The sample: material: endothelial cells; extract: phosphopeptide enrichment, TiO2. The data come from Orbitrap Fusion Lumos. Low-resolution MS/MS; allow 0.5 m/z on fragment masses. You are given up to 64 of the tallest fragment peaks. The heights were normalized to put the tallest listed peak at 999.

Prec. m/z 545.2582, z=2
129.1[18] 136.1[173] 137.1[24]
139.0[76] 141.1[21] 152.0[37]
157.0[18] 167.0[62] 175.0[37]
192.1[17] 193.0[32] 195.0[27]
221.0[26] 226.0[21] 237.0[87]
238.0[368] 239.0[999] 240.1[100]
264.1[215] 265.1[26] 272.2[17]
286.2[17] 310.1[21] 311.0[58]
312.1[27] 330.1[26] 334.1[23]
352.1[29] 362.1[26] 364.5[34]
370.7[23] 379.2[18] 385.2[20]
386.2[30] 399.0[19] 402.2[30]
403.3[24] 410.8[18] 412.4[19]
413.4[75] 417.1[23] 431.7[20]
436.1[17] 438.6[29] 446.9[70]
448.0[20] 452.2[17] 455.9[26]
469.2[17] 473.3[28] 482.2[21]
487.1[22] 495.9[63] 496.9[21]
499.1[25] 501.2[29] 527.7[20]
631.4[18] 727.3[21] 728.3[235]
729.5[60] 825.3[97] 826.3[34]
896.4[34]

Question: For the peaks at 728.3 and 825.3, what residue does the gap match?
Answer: The observed gap, 97.0, agrees with the residue mass of proline (P), 97.1.

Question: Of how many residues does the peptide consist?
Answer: Number of residues: 10.

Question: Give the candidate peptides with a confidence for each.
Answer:
1) S[Phospho]PPPASAVQR (high)

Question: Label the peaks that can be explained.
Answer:
m/z 167.0: b2-H3PO4
m/z 175.0: y1
m/z 237.0: a2
m/z 264.1: b3-H3PO4
m/z 334.1: a3
m/z 362.1: b3
m/z 385.2: y3-NH3
m/z 402.2: y3
m/z 473.3: y4
m/z 728.3: y7
m/z 729.5: y7 iso1
m/z 825.3: y8
m/z 826.3: y8 iso1

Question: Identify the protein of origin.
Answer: Nuclear envelope pore membrane protein POM 121 (Pom121, Q8K3Z9), residues 159 to 168.

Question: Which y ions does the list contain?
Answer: y1, y3, y4, y7 and y8.

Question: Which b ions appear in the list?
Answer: b3.